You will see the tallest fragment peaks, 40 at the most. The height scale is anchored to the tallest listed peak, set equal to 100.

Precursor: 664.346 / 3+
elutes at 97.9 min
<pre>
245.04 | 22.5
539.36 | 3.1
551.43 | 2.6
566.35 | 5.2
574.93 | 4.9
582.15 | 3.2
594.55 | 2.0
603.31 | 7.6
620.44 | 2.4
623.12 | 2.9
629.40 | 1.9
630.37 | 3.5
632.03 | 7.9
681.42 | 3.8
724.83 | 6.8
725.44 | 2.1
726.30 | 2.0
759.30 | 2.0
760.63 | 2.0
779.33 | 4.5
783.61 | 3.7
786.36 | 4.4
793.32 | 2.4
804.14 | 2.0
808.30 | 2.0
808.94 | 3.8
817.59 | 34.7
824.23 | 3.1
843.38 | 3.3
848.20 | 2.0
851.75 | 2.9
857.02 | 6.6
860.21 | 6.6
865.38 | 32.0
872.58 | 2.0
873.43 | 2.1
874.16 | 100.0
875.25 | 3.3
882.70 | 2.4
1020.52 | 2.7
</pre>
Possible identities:
#1 NIIQSIHDVGAGGVSNALPE	0.99
Elemental formula: C85H139N25O30
Matched intensity: 74%
Bond coverage: 8 of 19
Protein's organism: Schizosaccharomyces pombe
Identified fragments: {"y(2)+": 245.04, "b(11)++": 574.93, "b(12)++": 603.31, "y(6)+": 630.37, "b(13)++": 632.03, "b(14)++": 681.42, "b(15)++": 724.83, "y(8)+": 786.36, "b(17)++": 817.59, "y(9)+": 843.38, "b(18)-H2O++ or b(18)-NH3++": 865.38, "b(18)++": 874.16, "b(9)+": 1020.52}

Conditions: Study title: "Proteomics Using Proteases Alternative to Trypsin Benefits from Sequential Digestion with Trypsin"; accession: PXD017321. Sample species: Schizosaccharomyces pombe OY26. Sample details: strain: oy26; material: whole cell lysate; extract: in-gel digest with GluC. Digestion enzyme: Glu-C. MS/MS on LTQ Orbitrap Elite, fragmentation by CID. The fragment scans are low resolution (about ±0.5 m/z).